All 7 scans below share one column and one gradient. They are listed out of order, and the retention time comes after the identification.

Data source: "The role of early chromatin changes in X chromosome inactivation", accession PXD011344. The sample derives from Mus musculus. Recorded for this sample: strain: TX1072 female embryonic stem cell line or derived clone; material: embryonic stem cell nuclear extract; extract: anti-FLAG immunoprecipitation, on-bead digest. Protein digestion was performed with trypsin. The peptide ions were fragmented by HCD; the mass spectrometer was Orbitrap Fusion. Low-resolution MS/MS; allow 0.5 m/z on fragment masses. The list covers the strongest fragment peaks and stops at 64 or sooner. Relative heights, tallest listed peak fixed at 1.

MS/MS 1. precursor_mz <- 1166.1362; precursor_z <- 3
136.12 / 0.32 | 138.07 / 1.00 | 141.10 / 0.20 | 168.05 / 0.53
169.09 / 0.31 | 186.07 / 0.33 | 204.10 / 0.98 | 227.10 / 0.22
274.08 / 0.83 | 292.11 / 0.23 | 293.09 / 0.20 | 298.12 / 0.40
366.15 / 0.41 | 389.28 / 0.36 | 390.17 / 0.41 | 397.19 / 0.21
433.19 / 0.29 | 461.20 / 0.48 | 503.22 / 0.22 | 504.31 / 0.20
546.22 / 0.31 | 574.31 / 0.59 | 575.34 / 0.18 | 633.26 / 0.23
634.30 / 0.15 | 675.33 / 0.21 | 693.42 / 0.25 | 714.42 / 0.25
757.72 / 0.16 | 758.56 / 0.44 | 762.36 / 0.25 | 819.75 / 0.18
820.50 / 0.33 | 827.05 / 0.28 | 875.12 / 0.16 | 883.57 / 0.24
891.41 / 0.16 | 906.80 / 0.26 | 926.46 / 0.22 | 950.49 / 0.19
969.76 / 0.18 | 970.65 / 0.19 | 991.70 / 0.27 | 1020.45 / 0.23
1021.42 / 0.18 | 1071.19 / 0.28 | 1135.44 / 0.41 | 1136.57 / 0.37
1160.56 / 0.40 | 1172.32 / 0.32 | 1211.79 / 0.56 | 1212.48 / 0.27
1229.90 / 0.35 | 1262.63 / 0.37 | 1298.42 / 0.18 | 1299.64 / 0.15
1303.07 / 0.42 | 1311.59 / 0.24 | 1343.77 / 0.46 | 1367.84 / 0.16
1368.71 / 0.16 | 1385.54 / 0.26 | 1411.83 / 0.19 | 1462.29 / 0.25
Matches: {"APEYITSNYDSDAMSSSYESYDEEEEDGKGK": "99%"}
Marked peaks: 204.10 -> y2 +GK, 389.28 -> y4 +GK, 504.31 -> y5 +D, 633.26 -> y6 +E, 891.41 -> y8 +EE, 1020.45 -> y9 +E, 1135.44 -> y10 +D, 1298.42 -> y11 +Y, 1385.54 -> y12 +S, 693.42 -> y12^2, 757.72 -> y13^2 +E, 926.46 -> y16^2 +SSY, 1071.19 -> y19^2 +AMS, 1411.83 -> y25^2, 1462.29 -> y26^2 +T, 298.12 -> b3 +APE, 461.20 -> b4 +Y, 574.31 -> b5 +I, 675.33 -> b6 +T, 991.70 -> b18^2, 186.07 -> y2-H2O, 141.10 -> a2, 433.19 -> a4, 714.42 -> y19^3 or b13^2, 762.36 -> y7 or b7, 1172.32 -> y21^2 or b21-H2O^2, 1229.90 -> y22^2 or b22-H2O^2, 1367.84 -> y24^2 or b24^2, 136.12 -> Y immonium, 575.34 -> b5 M+1, 1136.57 -> y10 M+1
RT (min): 50.3

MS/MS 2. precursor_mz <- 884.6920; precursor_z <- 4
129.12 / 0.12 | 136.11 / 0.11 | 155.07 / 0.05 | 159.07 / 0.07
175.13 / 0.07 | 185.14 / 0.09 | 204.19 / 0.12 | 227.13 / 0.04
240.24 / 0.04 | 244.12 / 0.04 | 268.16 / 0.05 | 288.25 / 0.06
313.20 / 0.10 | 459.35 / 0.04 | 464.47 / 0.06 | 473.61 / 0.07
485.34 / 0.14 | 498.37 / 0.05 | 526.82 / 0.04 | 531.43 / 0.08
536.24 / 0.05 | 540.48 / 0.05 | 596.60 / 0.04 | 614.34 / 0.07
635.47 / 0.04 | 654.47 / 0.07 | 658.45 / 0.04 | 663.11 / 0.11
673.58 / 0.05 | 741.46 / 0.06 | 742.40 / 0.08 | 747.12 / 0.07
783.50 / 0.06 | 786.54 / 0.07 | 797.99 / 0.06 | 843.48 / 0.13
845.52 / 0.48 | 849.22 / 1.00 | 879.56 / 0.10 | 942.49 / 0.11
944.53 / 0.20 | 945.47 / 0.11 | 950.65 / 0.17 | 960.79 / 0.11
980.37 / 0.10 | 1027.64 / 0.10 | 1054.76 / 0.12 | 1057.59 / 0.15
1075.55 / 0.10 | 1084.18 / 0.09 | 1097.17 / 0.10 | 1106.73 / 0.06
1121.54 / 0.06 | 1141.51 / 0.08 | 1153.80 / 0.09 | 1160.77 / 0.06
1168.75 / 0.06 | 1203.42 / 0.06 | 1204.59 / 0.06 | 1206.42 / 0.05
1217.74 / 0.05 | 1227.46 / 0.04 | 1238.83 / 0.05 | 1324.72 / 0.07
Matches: {"LAQPPEFYEEAKLDDTSYNPGLLTTQEPAIGK": "99%"}
Marked peaks: 204.19 -> y2 +GK, 485.34 -> y5 +PAI, 614.34 -> y6 +E, 742.40 -> y7 +Q, 843.48 -> y8 +T, 944.53 -> y9 +T, 1057.59 -> y10 +L, 1324.72 -> y13 +PGL, 663.11 -> y13^2, 185.14 -> b2 +LA, 313.20 -> b3 +Q, 783.50 -> b7, 1075.55 -> b9 +YE, 1204.59 -> b10 +E, 1106.73 -> b19^2, 129.12 -> y1-H2O, 136.11 -> Y immonium, 945.47 -> y9 M+1
RT (min): 80.8

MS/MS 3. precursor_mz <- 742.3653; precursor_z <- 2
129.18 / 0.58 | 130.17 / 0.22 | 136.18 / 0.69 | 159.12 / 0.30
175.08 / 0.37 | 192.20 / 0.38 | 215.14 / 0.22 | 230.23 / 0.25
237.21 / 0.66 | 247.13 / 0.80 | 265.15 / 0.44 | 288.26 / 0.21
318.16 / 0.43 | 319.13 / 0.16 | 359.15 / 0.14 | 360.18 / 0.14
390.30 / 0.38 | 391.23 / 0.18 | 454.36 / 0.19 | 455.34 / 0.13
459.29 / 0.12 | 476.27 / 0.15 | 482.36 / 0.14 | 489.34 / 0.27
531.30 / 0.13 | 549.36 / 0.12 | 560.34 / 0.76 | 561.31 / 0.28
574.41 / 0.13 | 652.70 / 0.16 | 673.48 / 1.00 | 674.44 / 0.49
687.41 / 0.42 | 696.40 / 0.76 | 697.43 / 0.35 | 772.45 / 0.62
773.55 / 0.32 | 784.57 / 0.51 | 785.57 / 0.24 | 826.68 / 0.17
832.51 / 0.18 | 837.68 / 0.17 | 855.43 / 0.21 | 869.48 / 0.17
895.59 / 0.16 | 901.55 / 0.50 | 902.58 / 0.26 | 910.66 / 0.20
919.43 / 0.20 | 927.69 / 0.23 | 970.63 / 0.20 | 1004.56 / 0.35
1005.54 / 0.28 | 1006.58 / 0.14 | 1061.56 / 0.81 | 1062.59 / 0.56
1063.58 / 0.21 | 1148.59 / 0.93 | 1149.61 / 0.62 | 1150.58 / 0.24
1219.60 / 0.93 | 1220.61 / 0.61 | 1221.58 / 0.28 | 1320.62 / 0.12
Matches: {"YTASGCEVIAVNTR": "99%"}
Marked peaks: 175.08 -> y1 +R, 390.30 -> y3 +NT, 489.34 -> y4 +V, 560.34 -> y5 +A, 673.48 -> y6 +I, 772.45 -> y7 +V, 901.55 -> y8 +E, 1004.56 -> y9 +C, 1061.56 -> y10 +G, 531.30 -> y10^2, 1148.59 -> y11 +S, 1219.60 -> y12 +A, 1320.62 -> y13 +T, 265.15 -> b2 +YT, 247.13 -> b2-H2O, 318.16 -> b3-H2O, 237.21 -> a2, 561.31 -> y5 M+1, 674.44 -> y6 M+1, 773.55 -> y7 M+1, 902.58 -> y8 M+1, 1062.59 -> y10 M+1, 1149.61 -> y11 M+1, 1220.61 -> y12 M+1
RT (min): 38.7

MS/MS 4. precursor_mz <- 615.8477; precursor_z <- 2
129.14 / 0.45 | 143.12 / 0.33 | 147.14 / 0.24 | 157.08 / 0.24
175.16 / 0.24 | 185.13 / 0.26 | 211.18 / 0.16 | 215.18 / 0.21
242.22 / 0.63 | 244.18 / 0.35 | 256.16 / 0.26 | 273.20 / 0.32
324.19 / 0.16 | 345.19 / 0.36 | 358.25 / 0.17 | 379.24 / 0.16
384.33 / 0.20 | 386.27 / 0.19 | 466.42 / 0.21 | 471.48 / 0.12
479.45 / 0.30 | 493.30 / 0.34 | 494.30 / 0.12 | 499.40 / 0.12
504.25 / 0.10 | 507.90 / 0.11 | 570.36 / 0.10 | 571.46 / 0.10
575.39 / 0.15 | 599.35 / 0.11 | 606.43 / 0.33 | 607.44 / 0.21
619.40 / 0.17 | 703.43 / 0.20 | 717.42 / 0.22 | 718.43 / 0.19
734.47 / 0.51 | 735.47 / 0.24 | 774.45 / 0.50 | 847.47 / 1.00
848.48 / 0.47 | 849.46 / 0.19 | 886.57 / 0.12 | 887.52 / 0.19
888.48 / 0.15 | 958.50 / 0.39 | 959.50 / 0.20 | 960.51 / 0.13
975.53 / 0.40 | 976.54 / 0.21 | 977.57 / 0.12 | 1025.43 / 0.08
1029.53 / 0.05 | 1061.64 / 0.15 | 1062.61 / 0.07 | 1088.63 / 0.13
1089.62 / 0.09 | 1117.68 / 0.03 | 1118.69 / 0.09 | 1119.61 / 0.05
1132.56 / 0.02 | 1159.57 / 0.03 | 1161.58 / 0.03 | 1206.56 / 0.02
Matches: {"AALQLQLNTMK": "99%"}
Marked peaks: 147.14 -> y1 +K, 379.24 -> y3 +TM, 493.30 -> y4 +N, 606.43 -> y5 +L, 734.47 -> y6 +Q, 847.47 -> y7 +L, 975.53 -> y8 +Q, 1088.63 -> y9 +L, 1159.57 -> y10 +A, 143.12 -> b2 +AA, 256.16 -> b3 +L, 384.33 -> b4 +Q, 129.14 -> y1-H2O, 717.42 -> y6-NH3, 958.50 -> y8-NH3, 479.45 -> y8-H2O^2 or b5-H2O, 494.30 -> y4 M+1, 735.47 -> y6 M+1, 848.48 -> y7 M+1, 959.50 -> y8-NH3 M+1, 976.54 -> y8 M+1, 1089.62 -> y9 M+1
RT (min): 47.2

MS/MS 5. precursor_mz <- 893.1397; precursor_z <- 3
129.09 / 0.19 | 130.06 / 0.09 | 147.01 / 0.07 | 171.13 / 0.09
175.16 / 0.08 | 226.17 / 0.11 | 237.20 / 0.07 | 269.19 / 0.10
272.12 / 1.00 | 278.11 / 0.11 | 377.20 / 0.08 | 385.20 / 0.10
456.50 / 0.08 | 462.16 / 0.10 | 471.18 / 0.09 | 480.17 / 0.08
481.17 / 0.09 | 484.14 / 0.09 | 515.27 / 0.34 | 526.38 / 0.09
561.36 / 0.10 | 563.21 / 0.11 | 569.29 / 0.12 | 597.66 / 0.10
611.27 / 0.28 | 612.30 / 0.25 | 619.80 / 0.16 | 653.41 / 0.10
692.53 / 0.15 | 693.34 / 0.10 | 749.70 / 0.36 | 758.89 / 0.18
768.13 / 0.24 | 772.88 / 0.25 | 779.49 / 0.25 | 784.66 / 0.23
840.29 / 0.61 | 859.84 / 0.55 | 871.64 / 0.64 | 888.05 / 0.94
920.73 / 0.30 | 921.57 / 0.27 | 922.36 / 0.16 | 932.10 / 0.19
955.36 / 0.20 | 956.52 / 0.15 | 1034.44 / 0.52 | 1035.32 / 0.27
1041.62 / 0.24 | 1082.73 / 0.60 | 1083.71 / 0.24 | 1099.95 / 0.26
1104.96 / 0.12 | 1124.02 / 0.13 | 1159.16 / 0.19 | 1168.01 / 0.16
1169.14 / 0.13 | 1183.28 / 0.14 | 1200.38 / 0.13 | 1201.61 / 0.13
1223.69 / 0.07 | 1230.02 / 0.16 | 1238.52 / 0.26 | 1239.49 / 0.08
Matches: {"KDVHMPKHPELADKNVPNLHVMK": "99%"}
Marked peaks: 147.01 -> y1 +K, 278.11 -> y2 +M, 377.20 -> y3 +V, 526.38 -> y9^2, 569.29 -> y15^3, 1034.44 -> y18^2 +PKH, 1099.95 -> y19^2 +M, 1168.01 -> y20^2 +H, 480.17 -> b4, 611.27 -> b5 +M, 692.53 -> b12^2, 749.70 -> b13^2 +D, 920.73 -> b16^2 +KNV, 1082.73 -> b19^2 +PNL, 129.09 -> y1-H2O, 226.17 -> b2-H2O, 462.16 -> b4-H2O or b12^3
RT (min): 20.9

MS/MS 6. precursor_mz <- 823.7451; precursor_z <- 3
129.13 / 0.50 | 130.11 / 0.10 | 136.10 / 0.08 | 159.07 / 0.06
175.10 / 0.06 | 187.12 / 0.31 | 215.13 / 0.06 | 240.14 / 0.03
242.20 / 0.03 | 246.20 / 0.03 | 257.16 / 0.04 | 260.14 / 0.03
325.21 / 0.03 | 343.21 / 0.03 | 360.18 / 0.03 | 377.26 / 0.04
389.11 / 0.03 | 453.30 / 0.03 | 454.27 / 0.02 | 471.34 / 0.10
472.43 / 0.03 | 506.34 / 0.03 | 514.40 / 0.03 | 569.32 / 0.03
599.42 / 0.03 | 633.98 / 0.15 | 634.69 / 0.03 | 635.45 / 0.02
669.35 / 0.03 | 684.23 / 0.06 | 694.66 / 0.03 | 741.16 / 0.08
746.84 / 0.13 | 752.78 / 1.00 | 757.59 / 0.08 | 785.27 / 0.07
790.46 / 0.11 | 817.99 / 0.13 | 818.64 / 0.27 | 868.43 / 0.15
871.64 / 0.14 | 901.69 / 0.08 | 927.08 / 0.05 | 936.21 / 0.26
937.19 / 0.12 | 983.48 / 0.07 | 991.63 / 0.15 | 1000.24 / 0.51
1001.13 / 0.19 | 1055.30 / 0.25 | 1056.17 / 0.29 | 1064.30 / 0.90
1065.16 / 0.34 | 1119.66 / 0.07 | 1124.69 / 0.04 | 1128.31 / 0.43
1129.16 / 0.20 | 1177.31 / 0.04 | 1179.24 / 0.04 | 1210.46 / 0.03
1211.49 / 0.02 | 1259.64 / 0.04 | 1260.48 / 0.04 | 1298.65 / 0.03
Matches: {"TLKQQEEVFRNLDAQYEMAR": "99%"}
Marked peaks: 175.10 -> y1 +R, 246.20 -> y2 +A, 377.26 -> y3 +M, 506.34 -> y4 +E, 669.35 -> y5 +Y, 868.43 -> y7 +AQ, 983.48 -> y8 +D, 1210.46 -> y10 +NL, 757.59 -> y12^2 +FR, 871.64 -> y14^2 +EV, 936.21 -> y15^2 +E, 1000.24 -> y16^2 +Q, 1064.30 -> y17^2 +Q, 1128.31 -> y18^2 +K, 752.78 -> y18^3, 790.46 -> y19^3 +L, 215.13 -> b2 +TL, 343.21 -> b3 +K, 471.34 -> b4 +Q, 599.42 -> b5 +Q, 1259.64 -> b10, 360.18 -> y3-NH3, 325.21 -> b3-H2O, 453.30 -> b4-H2O, 187.12 -> a2, 1055.30 -> y17-H2O^2 or y17-NH3^2, 817.99 -> parent-H2O^3, 136.10 -> Y immonium, 472.43 -> b4 M+1, 1211.49 -> y10 M+1, 1260.48 -> b10 M+1
RT (min): 45.9

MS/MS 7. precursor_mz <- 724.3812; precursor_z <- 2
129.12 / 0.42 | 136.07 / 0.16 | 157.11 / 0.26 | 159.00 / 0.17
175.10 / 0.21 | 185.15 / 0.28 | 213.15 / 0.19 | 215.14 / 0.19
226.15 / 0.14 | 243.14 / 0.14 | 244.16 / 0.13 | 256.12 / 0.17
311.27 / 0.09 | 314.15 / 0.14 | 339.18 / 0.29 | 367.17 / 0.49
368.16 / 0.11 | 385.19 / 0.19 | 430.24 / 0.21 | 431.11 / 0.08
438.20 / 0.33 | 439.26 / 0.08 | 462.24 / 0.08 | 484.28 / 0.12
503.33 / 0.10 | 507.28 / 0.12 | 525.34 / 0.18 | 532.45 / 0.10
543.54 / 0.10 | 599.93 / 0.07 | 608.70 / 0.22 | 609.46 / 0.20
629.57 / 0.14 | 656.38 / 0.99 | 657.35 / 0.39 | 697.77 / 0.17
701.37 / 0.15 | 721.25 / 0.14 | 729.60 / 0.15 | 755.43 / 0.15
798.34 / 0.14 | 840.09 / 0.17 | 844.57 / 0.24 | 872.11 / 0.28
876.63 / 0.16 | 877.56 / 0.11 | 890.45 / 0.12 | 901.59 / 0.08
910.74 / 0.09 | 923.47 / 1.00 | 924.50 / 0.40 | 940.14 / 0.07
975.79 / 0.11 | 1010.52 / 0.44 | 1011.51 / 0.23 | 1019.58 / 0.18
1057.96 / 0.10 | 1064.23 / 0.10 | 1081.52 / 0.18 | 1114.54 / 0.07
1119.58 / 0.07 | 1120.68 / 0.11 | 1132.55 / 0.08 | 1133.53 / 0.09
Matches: {"[-17.0265]-QAALASPAVPEPSAR": "99%"}
Marked peaks: 175.10 -> y1 +R, 430.24 -> y4 +PSA, 656.38 -> y6 +PE, 755.43 -> y7 +V, 923.47 -> y9 +PA, 462.24 -> y9^2, 1010.52 -> y10 +S, 1081.52 -> y11 +A, 367.17 -> b4, 438.20 -> b5 +A, 525.34 -> b6 +S, 157.11 -> y1-H2O, 507.28 -> b6-H2O, 226.15 -> a3, 339.18 -> a4, 368.16 -> b4 M+1, 431.11 -> y4 M+1, 439.26 -> b5 M+1, 657.35 -> y6 M+1, 924.50 -> y9 M+1, 1011.51 -> y10 M+1
RT (min): 60.2